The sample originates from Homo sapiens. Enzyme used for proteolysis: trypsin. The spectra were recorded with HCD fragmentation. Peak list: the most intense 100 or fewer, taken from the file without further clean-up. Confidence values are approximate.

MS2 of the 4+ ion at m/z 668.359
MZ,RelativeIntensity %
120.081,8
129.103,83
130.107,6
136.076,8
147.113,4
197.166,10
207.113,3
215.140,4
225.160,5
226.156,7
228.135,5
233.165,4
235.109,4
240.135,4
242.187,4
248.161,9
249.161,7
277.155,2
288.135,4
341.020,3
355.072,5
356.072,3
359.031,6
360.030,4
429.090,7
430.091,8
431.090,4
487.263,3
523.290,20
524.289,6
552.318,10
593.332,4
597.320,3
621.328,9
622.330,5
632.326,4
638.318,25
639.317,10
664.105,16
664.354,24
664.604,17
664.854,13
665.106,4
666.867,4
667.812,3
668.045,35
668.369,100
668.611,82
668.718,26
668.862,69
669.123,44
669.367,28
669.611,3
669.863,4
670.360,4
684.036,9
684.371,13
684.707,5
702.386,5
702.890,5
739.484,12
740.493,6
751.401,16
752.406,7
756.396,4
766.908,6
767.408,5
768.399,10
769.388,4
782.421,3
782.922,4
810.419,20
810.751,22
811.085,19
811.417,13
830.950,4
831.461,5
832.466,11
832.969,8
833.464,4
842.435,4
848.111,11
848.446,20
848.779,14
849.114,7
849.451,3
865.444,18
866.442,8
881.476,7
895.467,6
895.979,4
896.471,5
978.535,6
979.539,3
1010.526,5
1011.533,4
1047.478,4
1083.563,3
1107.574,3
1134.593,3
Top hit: KIYTDFIEKEAPKEINIDFQTK (prob. 0.99)
Mods: none
Elemental formula: C123H192N28O38
Theoretical neutral mass: 2669.3952 Da
Protein: Regulator of G-protein signaling 2 (RGS2, P41220)
Position in protein: 134-155
Neutral mass: 2669.407 Da
Stretches of unproven order: Y3-D5, A11-K13, F19-Q20
Assigned peaks:
147.113: y1+
248.161: y2+
523.290: y4+
638.318: y5+
751.401: y6+
865.444: y7+
978.535: y8+
1107.574: y9+
702.386: y12++
766.908: y13++
830.950: y14++
895.467: y15++
597.320: y15+++
684.036: y17+++
810.419: y20+++
848.111: y21+++
242.187: b2+
621.328: b5+
768.399: b6+
881.476: b7+
1010.526: b8+
782.421: b13++
129.103: y1-H2O+
225.160: b2-NH3+
593.332: a5+
664.105: p-NH3++++
226.156: int. PK
228.135: int. IN
249.161: int. IY-CO
277.155: int. IY
120.081: immonium F
136.076: immonium Y
130.107: y1-H2O+ iso1
524.289: y4+ iso1
622.330: b5+ iso1
639.317: y5+ iso1
664.354: p-NH3++++ iso1
664.604: p-NH3++++ iso2
664.854: p-NH3++++ iso3
684.371: y17+++ iso1
684.707: y17+++ iso2
702.890: y12++ iso1
752.406: y6+ iso1
767.408: y13++ iso1
782.922: b13++ iso1
810.751: y20+++ iso1
811.085: y20+++ iso2
811.417: y20+++ iso3
848.446: y21+++ iso1
848.779: y21+++ iso2
849.114: y21+++ iso3
866.442: y7+ iso1
979.539: y8+ iso1
1011.533: b8+ iso1